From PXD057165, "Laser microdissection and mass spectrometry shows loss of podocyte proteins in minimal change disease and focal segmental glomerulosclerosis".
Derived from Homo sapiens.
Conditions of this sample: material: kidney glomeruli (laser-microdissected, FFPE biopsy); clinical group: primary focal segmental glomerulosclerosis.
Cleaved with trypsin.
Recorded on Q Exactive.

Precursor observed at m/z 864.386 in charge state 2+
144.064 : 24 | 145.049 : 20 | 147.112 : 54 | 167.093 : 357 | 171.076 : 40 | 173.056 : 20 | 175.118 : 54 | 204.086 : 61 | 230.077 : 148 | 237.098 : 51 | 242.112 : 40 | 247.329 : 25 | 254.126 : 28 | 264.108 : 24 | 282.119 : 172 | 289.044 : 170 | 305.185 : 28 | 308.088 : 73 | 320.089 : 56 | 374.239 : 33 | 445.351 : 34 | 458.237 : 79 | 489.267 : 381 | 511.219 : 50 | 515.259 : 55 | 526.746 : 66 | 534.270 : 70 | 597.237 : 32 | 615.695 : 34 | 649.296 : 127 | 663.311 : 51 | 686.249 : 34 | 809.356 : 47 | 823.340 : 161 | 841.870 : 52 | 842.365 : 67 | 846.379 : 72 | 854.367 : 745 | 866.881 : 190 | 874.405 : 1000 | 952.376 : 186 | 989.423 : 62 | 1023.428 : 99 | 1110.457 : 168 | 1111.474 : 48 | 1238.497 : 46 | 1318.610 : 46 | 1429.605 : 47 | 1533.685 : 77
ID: [+57.0215]-HSQTIDDPQC[+57.0215]PSGTK
Probability: 60%
Runners-up: H[+57.0215]SQTIDDPQC[+57.0215]PSGTK (prob. 30%)
Protein: Collagen alpha-1(IV) chain (COL4A1, P02462)
Residues: 1451-1465
Precursor neutral mass: 1726.757 Da
Peaks accounted for for the first candidate: {"y1 +K": 147.112, "y3 +GT": 305.185, "y5 +PS": 489.267, "y6 +C[+57.0215]": 649.296, "y8 +PQ": 874.405, "y9 +D": 989.423, "y12 +TID": 1318.610, "y14 +SQ": 1533.685, "b2 +[+57.0215]-HS": 282.119, "b4 +QT": 511.219, "b7 +IDD": 854.367, "y13-NH3": 1429.605, "b2-H2O": 264.108, "a1": 167.093, "a2": 254.126, "PSG internal": 242.112}